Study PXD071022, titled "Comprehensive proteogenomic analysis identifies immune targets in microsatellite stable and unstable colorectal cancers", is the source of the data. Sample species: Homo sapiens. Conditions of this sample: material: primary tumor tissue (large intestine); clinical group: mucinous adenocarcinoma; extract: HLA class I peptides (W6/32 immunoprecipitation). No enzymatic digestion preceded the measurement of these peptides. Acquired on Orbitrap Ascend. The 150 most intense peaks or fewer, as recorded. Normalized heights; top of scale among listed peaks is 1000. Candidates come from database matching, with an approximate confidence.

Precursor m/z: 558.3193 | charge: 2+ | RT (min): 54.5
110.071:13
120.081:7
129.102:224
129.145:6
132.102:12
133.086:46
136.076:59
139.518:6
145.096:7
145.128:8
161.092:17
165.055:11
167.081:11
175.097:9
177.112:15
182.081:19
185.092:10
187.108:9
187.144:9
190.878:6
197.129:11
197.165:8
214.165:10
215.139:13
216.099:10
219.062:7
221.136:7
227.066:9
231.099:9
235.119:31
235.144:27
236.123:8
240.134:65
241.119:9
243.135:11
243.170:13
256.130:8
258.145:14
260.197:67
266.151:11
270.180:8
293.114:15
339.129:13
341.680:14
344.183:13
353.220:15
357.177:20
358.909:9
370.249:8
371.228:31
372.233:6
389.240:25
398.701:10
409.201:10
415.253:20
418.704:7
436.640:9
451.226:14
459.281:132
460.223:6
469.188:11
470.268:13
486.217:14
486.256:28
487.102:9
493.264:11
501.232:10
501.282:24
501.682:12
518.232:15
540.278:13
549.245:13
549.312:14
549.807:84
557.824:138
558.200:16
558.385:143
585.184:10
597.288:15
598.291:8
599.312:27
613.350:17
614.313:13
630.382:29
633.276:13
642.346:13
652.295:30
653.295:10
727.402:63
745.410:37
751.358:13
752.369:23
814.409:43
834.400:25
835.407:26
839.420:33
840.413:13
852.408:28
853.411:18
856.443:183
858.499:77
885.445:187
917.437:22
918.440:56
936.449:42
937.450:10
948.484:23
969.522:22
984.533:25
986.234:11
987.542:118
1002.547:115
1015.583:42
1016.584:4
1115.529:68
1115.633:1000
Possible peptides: {"KEIDQLEKI": 0.99}
Monoisotopic mass: 1114.6234 Da
Mass error: +0.6 ppm
Intensity explained: 48%
Bonds covered: 8 of 8
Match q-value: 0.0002
Taxon: Homo sapiens
Neutral mass: 1114.624 Da
Residues the ladder does not order: none
Explained peaks: y1 = 132.102; b4-NH3^2 = 235.119; b2-H2O = 240.134; b2-NH3 = 241.119; y2-NH3 = 243.170; b2 = 258.145; y2 = 260.197; b3-H2O = 353.220; int. IDQ = 357.177; b3 = 371.228; b3 isotope = 372.233; y3 = 389.240; int. EIDQ = 486.217; b4 = 486.256; precursor-H2O^2 = 549.312; precursor-NH3^2 = 549.807; b5-NH3 = 597.288; b5-NH3 isotope = 598.291; y5-NH3 = 613.350; b5 = 614.313; y5 = 630.382; b6 = 727.402; y6 = 745.410; b7-NH3 = 839.420; b7 = 856.443; y7 = 858.499; y8-H2O = 969.522; b8 = 984.533; y8 = 987.542; precursor = 1115.633